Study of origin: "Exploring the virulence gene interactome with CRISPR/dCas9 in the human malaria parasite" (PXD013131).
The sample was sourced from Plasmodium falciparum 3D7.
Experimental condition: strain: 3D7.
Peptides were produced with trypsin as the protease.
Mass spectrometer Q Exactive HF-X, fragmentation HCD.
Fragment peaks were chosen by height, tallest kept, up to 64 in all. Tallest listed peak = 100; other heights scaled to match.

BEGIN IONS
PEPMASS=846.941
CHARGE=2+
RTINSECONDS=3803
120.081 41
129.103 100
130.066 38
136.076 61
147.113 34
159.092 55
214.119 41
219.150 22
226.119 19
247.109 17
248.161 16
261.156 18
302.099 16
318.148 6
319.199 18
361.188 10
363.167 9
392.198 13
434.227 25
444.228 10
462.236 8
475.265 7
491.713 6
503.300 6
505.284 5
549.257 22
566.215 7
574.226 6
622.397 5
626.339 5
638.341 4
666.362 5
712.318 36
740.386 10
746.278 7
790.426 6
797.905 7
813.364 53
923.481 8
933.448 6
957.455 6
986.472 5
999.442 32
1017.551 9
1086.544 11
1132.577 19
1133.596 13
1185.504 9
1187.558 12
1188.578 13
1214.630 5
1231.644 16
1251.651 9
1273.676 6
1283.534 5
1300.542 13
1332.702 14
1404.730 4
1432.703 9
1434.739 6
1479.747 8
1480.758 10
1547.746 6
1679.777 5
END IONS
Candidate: VNFTVDQVREIMNK
Confidence: 99%
Chemical formula: C73H121N21O23S | Monoisotopic mass: 1691.8665 Da | Bond coverage: 10 of 13 | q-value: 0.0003 | Protein: Elongation factor 2 (PF3D7_1451100, Q8IKW5) | Position in protein: 2-15 | Measured neutral mass: 1691.867 Da | Residues the ladder does not order: V1-N2, Q7-V8, R9-E10
Annotated peaks:
120.08 → imm F
129.10 → y1-H2O
147.11 → y1
214.12 → b2
261.16 → y2
361.19 → b3
363.17 → int(NFT)
392.20 → y3
444.23 → b4-H2O
462.24 → b4
505.28 → y4
740.39 → y12++
790.43 → y6
1017.55 → y8
1132.58 → y9
1214.63 → y10-NH3
1231.64 → y10
1332.70 → y11
1479.75 → y12
1480.76 → y12 13C